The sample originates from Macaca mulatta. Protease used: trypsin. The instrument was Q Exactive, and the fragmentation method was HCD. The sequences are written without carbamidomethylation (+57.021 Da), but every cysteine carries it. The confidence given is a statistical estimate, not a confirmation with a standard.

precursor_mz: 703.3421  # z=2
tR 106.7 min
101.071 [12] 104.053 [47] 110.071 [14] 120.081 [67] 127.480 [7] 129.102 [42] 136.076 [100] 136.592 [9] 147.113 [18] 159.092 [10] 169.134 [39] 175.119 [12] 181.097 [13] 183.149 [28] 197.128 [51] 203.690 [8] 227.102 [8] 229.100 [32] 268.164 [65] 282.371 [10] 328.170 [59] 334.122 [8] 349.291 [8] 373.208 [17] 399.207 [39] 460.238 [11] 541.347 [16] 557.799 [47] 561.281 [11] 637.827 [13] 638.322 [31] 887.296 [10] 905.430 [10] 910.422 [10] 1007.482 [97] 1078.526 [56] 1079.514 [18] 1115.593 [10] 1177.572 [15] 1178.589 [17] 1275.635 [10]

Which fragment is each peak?
147.113 (y1), 373.208 (y3), 460.238 (y4), 561.281 (y5), 910.422 (y7), 1007.482 (y8), 1078.526 (y9), 1177.572 (y10), 637.827 (y11++), 229.100 (b2), 328.170 (b3), 399.207 (b4), 129.102 (y1-H2O), 169.134 (int PV-CO), 197.128 (int PV), 227.102 (int PE), 268.164 (int PVA), 104.053 (M immonium), 136.076 (Y immonium), 159.092 (W immonium)

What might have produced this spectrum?
1. MPVAPYWTSPEK [near certain]

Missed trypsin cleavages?
Missed cleavages: none.

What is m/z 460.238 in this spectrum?
m/z 460.238 is due to y4, that is, the last 4 residues (SPEK), charge 1+.